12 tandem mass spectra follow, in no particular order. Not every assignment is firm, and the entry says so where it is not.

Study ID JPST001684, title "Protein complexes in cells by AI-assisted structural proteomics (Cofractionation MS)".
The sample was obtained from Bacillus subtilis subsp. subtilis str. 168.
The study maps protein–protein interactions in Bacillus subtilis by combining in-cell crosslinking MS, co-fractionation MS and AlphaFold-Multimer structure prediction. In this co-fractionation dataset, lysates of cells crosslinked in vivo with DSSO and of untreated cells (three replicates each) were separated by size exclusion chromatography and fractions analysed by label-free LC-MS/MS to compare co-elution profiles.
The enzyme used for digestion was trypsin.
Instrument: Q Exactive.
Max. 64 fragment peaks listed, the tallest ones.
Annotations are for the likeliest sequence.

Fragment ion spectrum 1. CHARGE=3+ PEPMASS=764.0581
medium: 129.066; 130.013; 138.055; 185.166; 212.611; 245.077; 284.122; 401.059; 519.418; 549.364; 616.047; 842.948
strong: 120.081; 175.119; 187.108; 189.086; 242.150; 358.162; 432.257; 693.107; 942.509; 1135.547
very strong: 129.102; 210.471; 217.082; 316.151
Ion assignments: [(175.119, "y1 +R"), (432.257, "y4 +GTV"), (1135.547, "y10"), (217.082, "b2 +TD"), (316.151, "b3 +V"), (189.086, "a2"), (242.150, "int LQ"), (245.077, "int ED"), (358.162, "int LED")]
Sequences that fit: {"TDVLQLEDLKEGM(+15.99)ELQGTVR": "90%"}
Calculated mass: 2289.1522 Da
Precursor mass error: +0.1 ppm
Protein match: Uncharacterized protein YdcI (ydcI, O31489)
Species: Bacillus subtilis

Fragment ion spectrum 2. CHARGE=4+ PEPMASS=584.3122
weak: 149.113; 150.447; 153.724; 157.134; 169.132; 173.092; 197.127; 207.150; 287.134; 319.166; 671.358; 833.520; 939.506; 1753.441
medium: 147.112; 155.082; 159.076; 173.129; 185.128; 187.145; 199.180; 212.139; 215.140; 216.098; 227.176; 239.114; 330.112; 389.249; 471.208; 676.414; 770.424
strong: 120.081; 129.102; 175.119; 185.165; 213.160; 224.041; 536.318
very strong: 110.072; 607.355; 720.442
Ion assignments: [(175.119, "y1 +R"), (389.249, "y3 +TI"), (536.318, "y4 +F"), (607.355, "y5 +A"), (720.442, "y6 +L"), (833.520, "y7 +L"), (330.112, "b3 +(-17.03)-QAM(+15.99)"), (155.082, "a2"), (157.134, "int LA-CO"), (185.128, "int LA"), (187.145, "int TI-CO"), (197.127, "int TI-H2O"), (199.180, "int LL-CO"), (215.140, "int TI"), (227.176, "int LL"), (239.114, "int HT"), (110.072, "immonium H"), (120.081, "immonium F")]
Sequences that fit: {"(-17.03)-QAM(+15.99)KPDTIHTLEHLLAFTIR": "90%"}
Calculated mass: 2333.2202 Da
Precursor mass error: -0.2 ppm
Protein match: S-ribosylhomocysteine lyase (luxS, O34667)
Species: Bacillus subtilis

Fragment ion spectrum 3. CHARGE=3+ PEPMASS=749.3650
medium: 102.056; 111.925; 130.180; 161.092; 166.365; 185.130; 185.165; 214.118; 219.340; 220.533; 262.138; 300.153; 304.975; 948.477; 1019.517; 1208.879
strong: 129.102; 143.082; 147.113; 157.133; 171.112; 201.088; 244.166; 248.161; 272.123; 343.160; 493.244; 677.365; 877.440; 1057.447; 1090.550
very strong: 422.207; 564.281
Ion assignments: [(147.113, "y1 +K"), (248.161, "y2 +T"), (422.207, "y3 +C[+71.0371]"), (493.244, "y4 +A"), (564.281, "y5 +A"), (677.365, "y6 +I"), (877.440, "y8 +EA"), (948.477, "y9 +A"), (1019.517, "y10 +A"), (1090.550, "y11 +A"), (129.102, "y1-H2O"), (161.092, "a2"), (143.082, "int AA"), (157.133, "int AI-CO"), (171.112, "int VA"), (185.130, "int AI"), (201.088, "int AE"), (214.118, "int AAA"), (272.123, "int AAE"), (343.160, "int AAAE"), (102.056, "immonium E")]
Sequences that fit: {"STEINHDM[+15.9949]LVAAAEAIAAC[+71.0371]TK": "90%"}
Protein match: NAD-dependent malic enzyme 1 (mleA, P54572)
Species: Bacillus subtilis

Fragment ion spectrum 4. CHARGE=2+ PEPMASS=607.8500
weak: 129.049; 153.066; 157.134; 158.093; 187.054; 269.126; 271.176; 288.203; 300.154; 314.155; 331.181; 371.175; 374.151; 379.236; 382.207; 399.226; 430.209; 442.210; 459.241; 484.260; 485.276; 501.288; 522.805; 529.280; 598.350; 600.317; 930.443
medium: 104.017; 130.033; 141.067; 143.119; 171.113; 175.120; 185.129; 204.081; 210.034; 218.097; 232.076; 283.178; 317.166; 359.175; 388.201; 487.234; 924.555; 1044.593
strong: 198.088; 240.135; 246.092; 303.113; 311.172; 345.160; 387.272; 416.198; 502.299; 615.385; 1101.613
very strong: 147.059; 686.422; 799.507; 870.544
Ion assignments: [(175.120, "y1 +R"), (288.203, "y2 +L"), (387.272, "y3 +V"), (502.299, "y4 +D"), (615.385, "y5 +I"), (686.422, "y6 +A"), (799.507, "y7 +I"), (870.544, "y8 +A"), (1044.593, "y9 +C[+71.0371]"), (1101.613, "y10 +G"), (171.113, "b2 +IG"), (345.160, "b3 +C[+71.0371]"), (416.198, "b4 +A"), (529.280, "b5 +I"), (600.317, "b6 +A"), (158.093, "y1-NH3"), (271.176, "y2-NH3"), (485.276, "y4-NH3"), (143.119, "a2"), (317.166, "a3"), (388.201, "a4"), (501.288, "a5"), (157.134, "int AI-CO"), (185.129, "int AI"), (204.081, "int GC[+71.0371]-CO"), (218.097, "int C[+71.0371]A-CO"), (232.076, "int GC[+71.0371]"), (246.092, "int C[+71.0371]A"), (300.154, "int AID"), (303.113, "int GC[+71.0371]A"), (359.175, "int C[+71.0371]AI"), (399.226, "int AIDV")]
Sequences that fit: {"IGC[+71.0371]AIAIDVLR": "90%"}
Protein match: Putative aminopeptidase YsdC (ysdC, P94521)
Species: Bacillus subtilis

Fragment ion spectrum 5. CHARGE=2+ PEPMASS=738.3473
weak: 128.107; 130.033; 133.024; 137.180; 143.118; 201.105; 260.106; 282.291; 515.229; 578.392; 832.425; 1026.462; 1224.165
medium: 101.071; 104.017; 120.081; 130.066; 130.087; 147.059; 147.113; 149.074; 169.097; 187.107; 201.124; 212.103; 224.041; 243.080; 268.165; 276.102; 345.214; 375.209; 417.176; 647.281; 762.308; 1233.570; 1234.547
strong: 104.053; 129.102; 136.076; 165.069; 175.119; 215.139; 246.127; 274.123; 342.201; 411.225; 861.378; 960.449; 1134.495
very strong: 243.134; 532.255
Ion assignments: [(175.119, "y1 +R"), (532.255, "y4 +PME"), (647.281, "y5 +D"), (762.308, "y6 +D"), (861.378, "y7 +V"), (960.449, "y8 +V"), (1134.495, "y9 +C[+71.0371]"), (1233.570, "y10 +V"), (243.134, "b2 +IE"), (342.201, "b3 +V"), (515.229, "y4-NH3"), (215.139, "a2"), (246.127, "int VC[+71.0371]-CO"), (274.123, "int VC[+71.0371]"), (104.053, "immonium M")]
Sequences that fit: {"IEVC[+71.0371]VVDDPMER": "90%"}
Protein match: Uncharacterized protein YurQ (yurQ, O32158)
Species: Bacillus subtilis

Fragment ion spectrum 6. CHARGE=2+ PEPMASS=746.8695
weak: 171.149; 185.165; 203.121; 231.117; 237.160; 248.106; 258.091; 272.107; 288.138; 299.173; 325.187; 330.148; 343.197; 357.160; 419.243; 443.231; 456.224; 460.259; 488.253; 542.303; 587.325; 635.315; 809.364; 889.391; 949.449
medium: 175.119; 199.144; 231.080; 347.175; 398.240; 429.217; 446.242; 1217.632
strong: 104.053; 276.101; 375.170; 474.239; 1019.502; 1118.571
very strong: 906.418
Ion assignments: [(175.119, "y1 +R"), (419.243, "y3 +ML"), (635.315, "y5 +SE"), (809.364, "y6 +C[+71.0371]"), (906.418, "y7 +P"), (1019.502, "y8 +I"), (1118.571, "y9 +V"), (1217.632, "y10 +V"), (276.101, "b3 +SGM"), (375.170, "b4 +V"), (474.239, "b5 +V"), (587.325, "b6 +I"), (889.391, "y7-NH3"), (258.091, "b3-H2O"), (357.160, "b4-H2O"), (456.224, "b5-H2O"), (248.106, "a3"), (347.175, "a4"), (446.242, "a5"), (171.149, "int VV-CO"), (199.144, "int VV"), (203.121, "int MV-CO"), (231.117, "int MV"), (272.107, "int PC[+71.0371]"), (288.138, "int GMV"), (104.053, "immonium M")]
Sequences that fit: {"SGMVVIPC[+71.0371]SEMLR": "90%"}
Protein match: Uncharacterized acyl--CoA ligase YtcI (ytcI, C0SPB0)
Species: Bacillus subtilis

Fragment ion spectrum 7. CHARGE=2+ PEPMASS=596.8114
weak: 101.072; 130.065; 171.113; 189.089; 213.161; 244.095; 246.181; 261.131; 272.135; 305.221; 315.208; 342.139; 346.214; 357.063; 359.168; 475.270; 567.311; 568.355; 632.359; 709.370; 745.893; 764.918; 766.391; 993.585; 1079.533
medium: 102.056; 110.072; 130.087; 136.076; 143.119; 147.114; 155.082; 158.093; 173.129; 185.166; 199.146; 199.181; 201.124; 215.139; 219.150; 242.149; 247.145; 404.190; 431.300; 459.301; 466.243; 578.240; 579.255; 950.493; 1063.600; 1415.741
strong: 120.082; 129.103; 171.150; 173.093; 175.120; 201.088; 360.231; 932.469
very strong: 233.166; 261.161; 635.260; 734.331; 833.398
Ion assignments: [(175.120, "y1 +R"), (404.190, "y4 +GGD"), (578.240, "y5 +C[+71.0371]"), (635.260, "y6 +G"), (734.331, "y7 +V"), (833.398, "y8 +V"), (932.469, "y9 +V"), (1079.533, "y10 +F"), (261.161, "b2 +LF"), (360.231, "b3 +V"), (459.301, "b4 +V"), (158.093, "y1-NH3"), (272.135, "y2-H2O"), (233.166, "a2"), (171.150, "int VV-CO"), (199.146, "int VV"), (219.150, "int FV-CO"), (247.145, "int FV"), (346.214, "int FVV"), (120.082, "immonium F")]
Sequences that fit: {"LFVVVGC[+71.0371]GGDR": "90%"}
Protein match: UDP-N-acetylmuramoyl-L-alanyl-D-glutamate--2,6-diaminopimelate ligase (murE, Q03523)
Species: Bacillus subtilis

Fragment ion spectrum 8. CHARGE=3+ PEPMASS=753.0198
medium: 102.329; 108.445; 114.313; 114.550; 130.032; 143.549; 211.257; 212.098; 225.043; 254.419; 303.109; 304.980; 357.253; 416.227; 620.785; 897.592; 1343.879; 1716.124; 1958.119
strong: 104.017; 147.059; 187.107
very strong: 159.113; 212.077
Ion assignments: [(357.253, "y3 +PLK"), (187.107, "b2 +SV"), (159.113, "a2")]
Sequences that fit: {"SVC[+71.0371]QFDESLEENEYRPLK": "60%", "something unlisted": "40%"}

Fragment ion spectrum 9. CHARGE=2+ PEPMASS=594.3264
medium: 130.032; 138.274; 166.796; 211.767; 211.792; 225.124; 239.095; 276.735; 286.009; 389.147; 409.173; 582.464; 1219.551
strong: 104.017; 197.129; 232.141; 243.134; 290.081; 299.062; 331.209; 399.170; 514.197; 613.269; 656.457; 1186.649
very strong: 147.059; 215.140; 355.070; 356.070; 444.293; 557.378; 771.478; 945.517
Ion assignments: [(232.141, "y2 +GR"), (331.209, "y3 +V"), (444.293, "y4 +I"), (557.378, "y5 +L"), (771.478, "y7 +DV"), (945.517, "y8 +C[+71.0371]"), (243.134, "b2 +EI"), (225.124, "b2-H2O"), (399.170, "b3-H2O"), (514.197, "b4-H2O"), (613.269, "b5-H2O"), (215.140, "a2"), (290.081, "int C[+71.0371]D"), (389.147, "int C[+71.0371]DV")]
Sequences that fit: {"EIC[+71.0371]DVLIVGR": "90%"}
Protein match: Exodeoxyribonuclease 7 large subunit (xseA, P54521)
Species: Bacillus subtilis

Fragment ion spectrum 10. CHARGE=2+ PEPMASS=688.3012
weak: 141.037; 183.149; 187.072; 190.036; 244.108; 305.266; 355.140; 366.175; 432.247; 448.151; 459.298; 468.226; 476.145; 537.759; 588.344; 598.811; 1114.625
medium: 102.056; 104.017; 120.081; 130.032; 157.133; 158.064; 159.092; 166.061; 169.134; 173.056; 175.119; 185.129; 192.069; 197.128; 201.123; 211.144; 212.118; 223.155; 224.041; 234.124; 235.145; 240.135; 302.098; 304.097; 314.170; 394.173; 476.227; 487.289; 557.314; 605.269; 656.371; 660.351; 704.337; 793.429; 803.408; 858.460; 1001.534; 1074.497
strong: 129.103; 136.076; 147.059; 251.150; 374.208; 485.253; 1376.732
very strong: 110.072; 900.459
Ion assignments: [(175.119, "y1 +R"), (476.227, "y3 +WD"), (605.269, "y4 +E"), (704.337, "y5 +V"), (803.408, "y6 +V"), (900.459, "y7 +P"), (1074.497, "y8 +C[+71.0371]"), (537.759, "y8²⁺"), (173.056, "b2 +DG"), (302.098, "b3 +E"), (476.145, "b4 +C[+71.0371]"), (448.151, "a4"), (102.056, "immonium E"), (159.092, "immonium W")]
Sequences that fit: {"DGEC[+71.0371]PVVEWDR": "90%"}
Protein match: Immunity protein YobK (yobK, O34596)
Species: Bacillus subtilis

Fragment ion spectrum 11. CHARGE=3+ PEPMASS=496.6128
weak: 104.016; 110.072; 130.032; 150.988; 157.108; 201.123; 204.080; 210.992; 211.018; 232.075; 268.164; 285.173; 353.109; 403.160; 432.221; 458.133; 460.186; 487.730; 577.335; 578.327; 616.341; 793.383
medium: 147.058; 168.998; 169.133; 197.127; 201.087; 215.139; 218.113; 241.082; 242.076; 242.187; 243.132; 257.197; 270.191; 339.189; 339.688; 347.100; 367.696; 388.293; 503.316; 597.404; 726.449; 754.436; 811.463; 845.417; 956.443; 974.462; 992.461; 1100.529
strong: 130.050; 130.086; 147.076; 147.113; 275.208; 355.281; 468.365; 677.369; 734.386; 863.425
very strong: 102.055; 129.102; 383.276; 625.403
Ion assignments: [(147.113, "y1 +K"), (275.208, "y2 +K"), (388.293, "y3 +I"), (503.316, "y4 +D"), (677.369, "y5 +C[+71.0371]"), (339.189, "y5²⁺"), (734.386, "y6 +G"), (367.696, "y6²⁺"), (863.425, "y7 +E"), (432.221, "y7²⁺"), (992.461, "y8 +E"), (270.191, "b2 +RL"), (383.276, "b3 +L"), (625.403, "b5 +IE"), (754.436, "b6 +E"), (811.463, "b7 +G"), (1100.529, "b9 +C[+71.0371]D"), (129.102, "y1-H2O"), (130.086, "y1-NH3"), (257.197, "y2-H2O"), (845.417, "y7-H2O"), (974.462, "y8-H2O"), (487.730, "y8-H2O²⁺"), (355.281, "a3"), (597.404, "a5"), (726.449, "a6"), (204.080, "int GC[+71.0371]-CO"), (215.139, "int IE-CO"), (232.075, "int GC[+71.0371]"), (242.187, "int IK"), (243.132, "int IE"), (347.100, "int GC[+71.0371]D"), (460.186, "int GC[+71.0371]DI"), (102.055, "immonium E")]
Sequences that fit: {"RLLIEEGC[+71.0371]DIKK": "90%"}
Protein match: Succinate--CoA ligase [ADP-forming] subunit beta (sucC, P80886)
Species: Bacillus subtilis

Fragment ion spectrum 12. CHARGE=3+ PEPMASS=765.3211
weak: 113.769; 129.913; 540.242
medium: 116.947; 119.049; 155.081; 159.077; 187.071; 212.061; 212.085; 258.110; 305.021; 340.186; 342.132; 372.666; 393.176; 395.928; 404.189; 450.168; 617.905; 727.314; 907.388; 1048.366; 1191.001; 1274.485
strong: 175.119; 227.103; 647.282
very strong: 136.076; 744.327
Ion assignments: [(175.119, "y1 +R"), (404.189, "y3 +ND"), (647.282, "y6 +GGE"), (744.327, "y7 +P"), (372.666, "y7²⁺"), (907.388, "y8 +Y"), (187.071, "b2 +GE"), (258.110, "b3 +A"), (1274.485, "b12"), (727.314, "y7-NH3"), (159.077, "a2"), (155.081, "int PG"), (227.103, "int PE"), (340.186, "int PEL"), (342.132, "int DPE"), (136.076, "immonium Y")]
Sequences that fit: {"GEAYGNDPEDPELYPGGENDR": "90%"}
Calculated mass: 2292.9407 Da
Precursor mass error: +0.3 ppm
Protein match: Alanine--tRNA ligase (alaS, O34526)
Species: Bacillus subtilis